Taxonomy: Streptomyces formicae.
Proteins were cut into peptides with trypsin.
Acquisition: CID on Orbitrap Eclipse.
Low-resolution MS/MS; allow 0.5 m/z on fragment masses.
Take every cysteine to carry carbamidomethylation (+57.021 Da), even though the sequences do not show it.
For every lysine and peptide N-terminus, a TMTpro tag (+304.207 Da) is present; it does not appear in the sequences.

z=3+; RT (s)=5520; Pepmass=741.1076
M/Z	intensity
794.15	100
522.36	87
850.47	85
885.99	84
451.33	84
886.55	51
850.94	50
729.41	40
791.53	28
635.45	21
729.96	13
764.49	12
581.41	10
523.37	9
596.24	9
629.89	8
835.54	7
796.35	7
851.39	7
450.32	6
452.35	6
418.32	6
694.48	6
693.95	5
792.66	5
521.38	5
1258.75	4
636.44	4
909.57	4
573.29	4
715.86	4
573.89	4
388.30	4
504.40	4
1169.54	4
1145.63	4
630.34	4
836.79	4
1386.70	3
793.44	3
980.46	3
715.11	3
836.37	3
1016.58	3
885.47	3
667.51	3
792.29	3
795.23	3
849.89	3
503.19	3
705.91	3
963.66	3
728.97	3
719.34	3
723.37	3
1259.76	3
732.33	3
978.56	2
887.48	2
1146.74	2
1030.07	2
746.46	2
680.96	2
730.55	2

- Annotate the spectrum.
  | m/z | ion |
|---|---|
| 418.32 | b1 |
| 451.33 | y1 |
| 452.35 | y1 isotope |
| 504.40 | y2-H2O |
| 522.36 | y2 |
| 523.37 | y2 isotope |
| 581.41 | b2 |
| 629.89 | b9²⁺ or y9-H2O²⁺ |
| 635.45 | y3 |
| 636.44 | y3 isotope |
| 667.51 | y10²⁺ |
| 693.95 | b10²⁺ |
| 715.86 | y11²⁺ |
| 729.41 | b11²⁺ |
| 746.46 | y4-H2O |
| 764.49 | y4 |
| 791.53 | b4 |
| 794.15 | b12²⁺ |
| 835.54 | y5 |
| 836.37 | y5 isotope |
| 850.47 | b13²⁺ |
| 885.99 | b14²⁺ |
| 963.66 | y6 |
| 1016.58 | b7 |
| 1145.63 | b8 |
| 1146.74 | b8 isotope |
| 1258.75 | b9 |

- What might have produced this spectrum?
  1. LYPLPGAELQAEIAK | high

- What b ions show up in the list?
  b1, b2, b4, b7, b8, b9, b10, b11, b12, b13 and b14.

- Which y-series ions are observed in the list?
  y1, y2, y3, y4, y5, y6, y10 and y11.